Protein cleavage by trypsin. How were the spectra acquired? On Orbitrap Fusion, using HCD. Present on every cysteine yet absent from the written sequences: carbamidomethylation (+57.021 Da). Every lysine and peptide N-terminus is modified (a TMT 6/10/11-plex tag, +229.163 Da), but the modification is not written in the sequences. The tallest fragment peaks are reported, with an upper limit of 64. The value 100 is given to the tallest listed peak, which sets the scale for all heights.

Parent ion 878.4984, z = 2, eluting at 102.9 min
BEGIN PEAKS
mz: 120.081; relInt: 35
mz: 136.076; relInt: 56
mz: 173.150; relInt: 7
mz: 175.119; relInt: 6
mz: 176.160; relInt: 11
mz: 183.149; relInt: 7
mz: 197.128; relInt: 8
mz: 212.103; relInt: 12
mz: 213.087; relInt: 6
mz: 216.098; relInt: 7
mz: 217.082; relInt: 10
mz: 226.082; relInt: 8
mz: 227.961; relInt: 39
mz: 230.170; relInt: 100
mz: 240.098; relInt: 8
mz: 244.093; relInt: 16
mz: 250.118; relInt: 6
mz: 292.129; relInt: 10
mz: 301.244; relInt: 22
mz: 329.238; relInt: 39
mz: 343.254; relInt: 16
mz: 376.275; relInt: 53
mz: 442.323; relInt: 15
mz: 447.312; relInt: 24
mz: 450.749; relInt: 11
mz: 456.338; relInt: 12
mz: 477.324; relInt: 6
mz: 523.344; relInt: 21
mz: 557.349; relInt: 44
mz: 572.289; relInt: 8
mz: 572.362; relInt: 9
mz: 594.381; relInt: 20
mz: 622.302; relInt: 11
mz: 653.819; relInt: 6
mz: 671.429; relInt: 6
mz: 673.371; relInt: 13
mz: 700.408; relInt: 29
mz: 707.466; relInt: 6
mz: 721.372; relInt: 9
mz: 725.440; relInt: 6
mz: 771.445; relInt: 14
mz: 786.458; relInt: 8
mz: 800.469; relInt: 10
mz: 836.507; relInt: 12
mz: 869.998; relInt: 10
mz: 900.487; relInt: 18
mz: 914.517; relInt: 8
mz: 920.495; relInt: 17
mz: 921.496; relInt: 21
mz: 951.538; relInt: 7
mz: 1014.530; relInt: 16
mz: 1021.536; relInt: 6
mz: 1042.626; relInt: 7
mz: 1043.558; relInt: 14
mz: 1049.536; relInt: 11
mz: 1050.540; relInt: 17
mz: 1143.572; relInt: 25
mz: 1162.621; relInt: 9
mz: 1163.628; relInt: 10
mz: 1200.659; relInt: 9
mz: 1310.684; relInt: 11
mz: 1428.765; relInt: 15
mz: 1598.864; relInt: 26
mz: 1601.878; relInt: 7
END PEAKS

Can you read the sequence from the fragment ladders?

For the precursor at m/z 878.4984 in charge state 2+, the neutral mass is 1754.982 Da.

With water plus a proton (19.018) as the starting point, the y ladder from the C-terminus reads:
y1 376.275: +357.257 = K(+229.16)
y2 447.312: +71.037 = A
y3 594.381: +147.069 = F
y4 707.466: +113.085 = L/I
y5 836.507: +129.041 = E
y6 951.538: +115.031 = D
From the end of the y ladder to the whole peptide (MH+): 804.45 = a gap, left open

b ladder as read from the N-terminus, with a proton (1.007) as the base:
b1 329.238: +328.231 = V with the terminal +229.16
b2 442.323: +113.085 = L/I
b3 557.349: +115.026 = D
b(n) 920.495: +363.146 = a gap, left open
b(n) 1049.536: +129.041 = E
b(n) 1162.621: +113.085 = L/I
Difference between MH+ less water and the last b ion: 575.36 = a gap, left open

Between the cleavages of b 557.349 and y 951.538, by the precursor mass: 248.11 = a gap (could be F + T, in either order)

Result: VLD[248.11 Da]DELFAK, incomplete where a mass is shown. Read L as L or I.

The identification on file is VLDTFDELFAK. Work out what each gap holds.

248.11: TF, 248.116 by calculation
Its calculated mass is 1754.986 Da, and the precursor gives 1754.982.

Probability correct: 0.99
Matched peaks: immonium F 120.081; intact tag 230.170; a1 301.244; b1 329.238; y1 376.275; b2 442.323; y2 447.312; b3 557.349; y3 594.381; y4 707.466; y5 836.507; b6 920.495; y6 951.538; a7 1021.536; b7 1049.536; b8 1162.621; b8 isotope 1163.628